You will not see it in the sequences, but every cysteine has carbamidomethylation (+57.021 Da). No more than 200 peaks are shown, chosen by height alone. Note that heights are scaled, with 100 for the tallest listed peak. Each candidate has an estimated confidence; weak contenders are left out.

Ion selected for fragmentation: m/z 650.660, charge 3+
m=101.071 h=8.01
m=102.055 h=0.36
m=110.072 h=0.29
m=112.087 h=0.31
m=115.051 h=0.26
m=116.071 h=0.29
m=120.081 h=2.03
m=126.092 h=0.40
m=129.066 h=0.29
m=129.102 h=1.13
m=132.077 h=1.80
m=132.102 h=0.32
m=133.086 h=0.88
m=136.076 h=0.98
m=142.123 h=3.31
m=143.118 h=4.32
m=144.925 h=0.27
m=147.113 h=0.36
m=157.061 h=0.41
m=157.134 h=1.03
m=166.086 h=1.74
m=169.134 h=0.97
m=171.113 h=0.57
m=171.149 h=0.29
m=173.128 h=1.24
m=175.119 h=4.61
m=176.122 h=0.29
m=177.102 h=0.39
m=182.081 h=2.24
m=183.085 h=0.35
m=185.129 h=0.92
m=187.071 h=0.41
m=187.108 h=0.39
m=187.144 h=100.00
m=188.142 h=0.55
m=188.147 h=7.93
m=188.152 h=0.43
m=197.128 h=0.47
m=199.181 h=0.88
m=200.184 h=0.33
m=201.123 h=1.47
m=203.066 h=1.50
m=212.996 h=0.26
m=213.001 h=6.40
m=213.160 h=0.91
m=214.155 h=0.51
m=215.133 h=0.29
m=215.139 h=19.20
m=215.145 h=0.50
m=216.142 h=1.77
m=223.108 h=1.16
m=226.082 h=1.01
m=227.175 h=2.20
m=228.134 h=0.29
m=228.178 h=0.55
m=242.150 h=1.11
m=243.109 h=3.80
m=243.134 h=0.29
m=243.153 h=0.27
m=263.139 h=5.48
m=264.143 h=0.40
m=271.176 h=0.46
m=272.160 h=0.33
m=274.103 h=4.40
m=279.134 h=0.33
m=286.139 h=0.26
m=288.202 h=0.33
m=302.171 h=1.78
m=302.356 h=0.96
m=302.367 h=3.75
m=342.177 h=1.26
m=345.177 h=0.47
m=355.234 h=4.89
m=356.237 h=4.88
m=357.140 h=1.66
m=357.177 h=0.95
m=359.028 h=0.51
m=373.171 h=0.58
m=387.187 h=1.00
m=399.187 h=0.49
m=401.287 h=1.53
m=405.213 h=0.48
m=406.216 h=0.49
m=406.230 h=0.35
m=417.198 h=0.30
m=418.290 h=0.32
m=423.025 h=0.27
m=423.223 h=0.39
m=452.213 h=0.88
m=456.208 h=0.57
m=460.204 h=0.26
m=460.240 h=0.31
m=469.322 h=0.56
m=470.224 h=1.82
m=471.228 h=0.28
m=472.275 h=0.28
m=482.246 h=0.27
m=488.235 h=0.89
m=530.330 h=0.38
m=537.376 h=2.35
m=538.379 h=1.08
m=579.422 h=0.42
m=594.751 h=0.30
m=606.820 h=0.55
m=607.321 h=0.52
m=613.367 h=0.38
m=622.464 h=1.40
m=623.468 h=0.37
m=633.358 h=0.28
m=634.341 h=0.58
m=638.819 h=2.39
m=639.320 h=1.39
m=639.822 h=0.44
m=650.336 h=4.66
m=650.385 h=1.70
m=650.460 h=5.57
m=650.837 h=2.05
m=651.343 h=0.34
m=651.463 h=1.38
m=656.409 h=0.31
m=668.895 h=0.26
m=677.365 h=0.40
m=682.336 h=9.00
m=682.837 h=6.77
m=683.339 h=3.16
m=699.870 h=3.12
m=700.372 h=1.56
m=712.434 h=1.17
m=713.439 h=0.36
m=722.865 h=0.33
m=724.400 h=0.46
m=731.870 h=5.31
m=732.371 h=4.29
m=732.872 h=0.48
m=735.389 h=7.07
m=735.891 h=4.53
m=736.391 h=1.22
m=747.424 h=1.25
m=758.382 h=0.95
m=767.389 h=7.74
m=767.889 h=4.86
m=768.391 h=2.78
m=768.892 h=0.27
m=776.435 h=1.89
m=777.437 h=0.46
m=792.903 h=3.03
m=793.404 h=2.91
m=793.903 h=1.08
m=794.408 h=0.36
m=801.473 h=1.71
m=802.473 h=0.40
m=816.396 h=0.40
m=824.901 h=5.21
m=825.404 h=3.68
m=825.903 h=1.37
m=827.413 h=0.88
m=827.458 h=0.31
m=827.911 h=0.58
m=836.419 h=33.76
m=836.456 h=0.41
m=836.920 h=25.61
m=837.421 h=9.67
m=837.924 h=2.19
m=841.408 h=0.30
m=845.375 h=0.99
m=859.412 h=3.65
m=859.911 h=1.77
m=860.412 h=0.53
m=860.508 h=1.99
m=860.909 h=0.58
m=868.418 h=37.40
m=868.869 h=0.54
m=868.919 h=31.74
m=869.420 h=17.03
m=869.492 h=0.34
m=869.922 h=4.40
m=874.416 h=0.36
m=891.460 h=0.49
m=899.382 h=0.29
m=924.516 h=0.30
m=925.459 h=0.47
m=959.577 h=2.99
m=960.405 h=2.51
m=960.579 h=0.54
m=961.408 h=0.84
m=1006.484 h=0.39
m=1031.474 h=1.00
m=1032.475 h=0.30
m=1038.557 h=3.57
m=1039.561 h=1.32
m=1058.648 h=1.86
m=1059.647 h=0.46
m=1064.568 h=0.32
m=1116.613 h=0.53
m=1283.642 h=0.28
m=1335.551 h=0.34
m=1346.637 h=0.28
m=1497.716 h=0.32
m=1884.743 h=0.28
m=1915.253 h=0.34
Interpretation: TISDAVSGGRDDVM(+15.99)EILR
Probability correct: 99%
Share of listed intensity explained: 78%
Bonds covered: 14 of 17
Observed mass: 1948.958 Da
Ions assigned: {"187.14": "a2", "868.42": "y16^2", "836.42": "y16-CH4SO^2", "868.92": "y16^2 iso1", "836.92": "y16-CH4SO^2 iso1", "215.14": "b2", "869.42": "y16^2 iso2", "837.42": "y16-CH4SO^2 iso2", "682.34": "y12^2", "188.15": "a2 iso1", "767.39": "y14^2", "735.39": "y14-CH4SO^2", "682.84": "y12^2 iso1", "731.87": "y13^2", "824.90": "y15^2", "767.89": "y14^2 iso1", "650.34": "y12-CH4SO^2", "175.12": "y1", "735.89": "y14-CH4SO^2 iso1", "274.10": "int(SDA)", "869.92": "y16^2 iso3", "143.12": "int(AV-CO)", "732.37": "y13^2 iso1", "825.40": "y15^2 iso1", "859.41": "y16-H2O^2", "683.34": "y12^2 iso2", "699.87": "y13-CH4SO^2", "792.90": "y15-CH4SO^2", "793.40": "y15-CH4SO^2 iso1", "768.39": "y14^2 iso2", "638.82": "y11^2", "227.18": "int(IL)", "837.92": "y16-CH4SO^2 iso3", "650.84": "y12-CH4SO^2 iso1", "776.44": "y6", "470.22": "b5-H2O", "302.17": "b3", "216.14": "b2 iso1", "859.91": "y16-H2O^2 iso1", "700.37": "y13-CH4SO^2 iso1", "401.29": "y3", "203.07": "int(SD)", "201.12": "int(IS)", "639.32": "y11^2 iso1", "825.90": "y15^2 iso2", "173.13": "int(IS-CO)", "736.39": "y14-CH4SO^2 iso2", "712.43": "y6-CH4SO", "793.90": "y15-CH4SO^2 iso2", "387.19": "int(ISDA)", "758.38": "y14-H2O^2", "488.24": "b5", "199.18": "int(IL-CO)", "860.91": "y16-H2O^2 iso3", "373.17": "int(SDAV)", "171.11": "int(AV)", "606.82": "y11-CH4SO^2", "228.18": "int(IL) iso1", "860.41": "y16-H2O^2 iso2", "607.32": "y11-CH4SO^2 iso1", "399.19": "b4-H2O", "891.46": "y7", "732.87": "y13^2 iso2", "197.13": "b2-H2O", "271.18": "y2-NH3", "777.44": "y6 iso1", "639.82": "y11^2 iso2", "187.07": "int(DA)", "677.37": "y5", "816.40": "y15-NH3^2", "187.11": "int(VS)", "1006.48": "y8", "530.33": "y4", "613.37": "y5-CH4SO", "102.06": "immonium E", "794.41": "y15-CH4SO^2 iso3", "713.44": "y6-CH4SO iso1", "651.34": "y12-CH4SO^2 iso2", "722.87": "y13-H2O^2", "288.20": "y2", "112.09": "immonium R-NH3", "460.24": "a5", "827.46": "y7-CH4SO", "417.20": "b4", "176.12": "y1 iso1", "243.13": "int(EI)", "1346.64": "y12-NH3", "471.23": "b5-H2O iso1", "768.89": "y14^2 iso3", "286.14": "int(DAV)", "115.05": "int(GG)"}

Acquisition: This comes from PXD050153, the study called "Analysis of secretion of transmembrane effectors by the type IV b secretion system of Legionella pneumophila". This sample is of Legionella pneumophila origin. The peptides result from digestion with trypsin. Fragment spectra were generated by HCD and measured on Q Exactive.